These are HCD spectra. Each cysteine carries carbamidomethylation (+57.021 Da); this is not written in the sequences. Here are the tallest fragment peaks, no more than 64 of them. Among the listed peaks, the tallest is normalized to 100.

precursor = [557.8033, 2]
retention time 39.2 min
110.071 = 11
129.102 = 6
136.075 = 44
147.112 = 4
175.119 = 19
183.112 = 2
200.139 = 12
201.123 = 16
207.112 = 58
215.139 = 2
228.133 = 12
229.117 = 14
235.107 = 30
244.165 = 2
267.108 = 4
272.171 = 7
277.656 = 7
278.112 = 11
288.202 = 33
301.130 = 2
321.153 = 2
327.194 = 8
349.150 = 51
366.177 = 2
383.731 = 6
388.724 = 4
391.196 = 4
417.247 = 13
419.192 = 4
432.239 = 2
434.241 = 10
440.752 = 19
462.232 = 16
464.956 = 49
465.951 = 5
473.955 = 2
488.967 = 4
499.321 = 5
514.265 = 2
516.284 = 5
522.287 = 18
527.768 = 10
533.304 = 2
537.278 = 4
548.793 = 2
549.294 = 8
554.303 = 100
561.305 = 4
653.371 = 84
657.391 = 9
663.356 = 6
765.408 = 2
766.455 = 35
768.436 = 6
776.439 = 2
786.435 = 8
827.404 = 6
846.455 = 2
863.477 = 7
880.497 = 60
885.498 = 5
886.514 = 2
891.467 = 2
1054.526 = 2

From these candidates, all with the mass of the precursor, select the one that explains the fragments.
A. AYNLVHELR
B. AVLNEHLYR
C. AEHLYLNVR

Best fit: A

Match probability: 0.99
Peak identities: Imm-H = 110.071, Imm-Y = 136.075, y1 = 175.119, NL-28 internal = 200.139, a2 = 207.112, NL internal = 228.133, b2 = 235.107, HE internal = 267.108, y4^2+ = 277.656, YN internal = 278.112, y2 = 288.202, a3 = 321.153, b3 = 349.150, VHE internal = 366.177, y6^2+ = 383.731, YNL internal = 391.196, y3 = 417.247, y7-17^2+ = 432.239, a4 = 434.241, y7^2+ = 440.752, b4 = 462.232, y8^2+ = 522.287, a5 = 533.304, y4-17 = 537.278, p-18^2+ = 548.793, p-17^2+ = 549.294, y4 = 554.303, b5 = 561.305, y5 = 653.371, y6 = 766.455, b7 = 827.404, y7-17 = 863.477, y7 = 880.497